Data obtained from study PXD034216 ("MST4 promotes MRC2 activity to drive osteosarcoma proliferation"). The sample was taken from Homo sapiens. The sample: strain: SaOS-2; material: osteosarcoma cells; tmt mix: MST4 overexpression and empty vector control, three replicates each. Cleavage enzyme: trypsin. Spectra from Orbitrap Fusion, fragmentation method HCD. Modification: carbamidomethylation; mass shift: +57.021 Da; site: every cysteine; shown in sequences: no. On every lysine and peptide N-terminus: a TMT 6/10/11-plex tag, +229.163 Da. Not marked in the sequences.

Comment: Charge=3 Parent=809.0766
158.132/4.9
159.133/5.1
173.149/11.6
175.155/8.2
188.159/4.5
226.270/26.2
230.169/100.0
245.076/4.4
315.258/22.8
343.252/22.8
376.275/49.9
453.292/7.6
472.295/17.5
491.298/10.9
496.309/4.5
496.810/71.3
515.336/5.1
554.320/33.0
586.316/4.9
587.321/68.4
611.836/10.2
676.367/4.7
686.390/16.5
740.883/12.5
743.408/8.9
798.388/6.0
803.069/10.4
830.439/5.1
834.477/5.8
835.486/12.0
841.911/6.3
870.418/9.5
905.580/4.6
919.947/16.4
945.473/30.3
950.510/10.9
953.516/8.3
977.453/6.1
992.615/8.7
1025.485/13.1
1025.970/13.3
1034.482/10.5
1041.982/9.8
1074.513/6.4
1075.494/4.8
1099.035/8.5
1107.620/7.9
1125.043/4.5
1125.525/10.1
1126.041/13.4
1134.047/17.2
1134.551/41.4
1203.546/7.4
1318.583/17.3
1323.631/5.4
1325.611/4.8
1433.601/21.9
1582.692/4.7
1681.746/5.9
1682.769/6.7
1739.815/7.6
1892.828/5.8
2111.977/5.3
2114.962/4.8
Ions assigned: 230.169 is cleaved tag, 245.076 is ED internal, 315.258 is a1, 343.252 is b1, 376.275 is y1, 453.292 is y4(2+), 472.295 is b2, 491.298 is y2, 496.810 is y5(2+), 554.320 is y6(2+), 587.321 is b3, 611.836 is y7(2+), 676.367 is y8(2+), 686.390 is b4, 740.883 is y9(2+), 743.408 is b5, 798.388 is y10(2+), 803.069 is p-18(3+), 830.439 is b6, 841.911 is y11(2+), 870.418 is y12(2+), 905.580 is y4, 919.947 is y13(2+), 945.473 is b7, 977.453 is y14(2+), 992.615 is y5, 1025.485 is b15(2+), 1041.982 is y15(2+), 1074.513 is b8, 1107.620 is y6, 1203.546 is b9, 1318.583 is b10, 1433.601 is b11, 1739.815 is y12
Possible identities:
1) IEDVGSDEEDDSGKDK, probability 0.99
Mods: only the fixed ones
Mass error: -1.3 ppm
Intensity explained: 70%
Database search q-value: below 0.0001
Measured neutral mass: 2424.208 Da
Order not fixed by the main ion series: G13-K14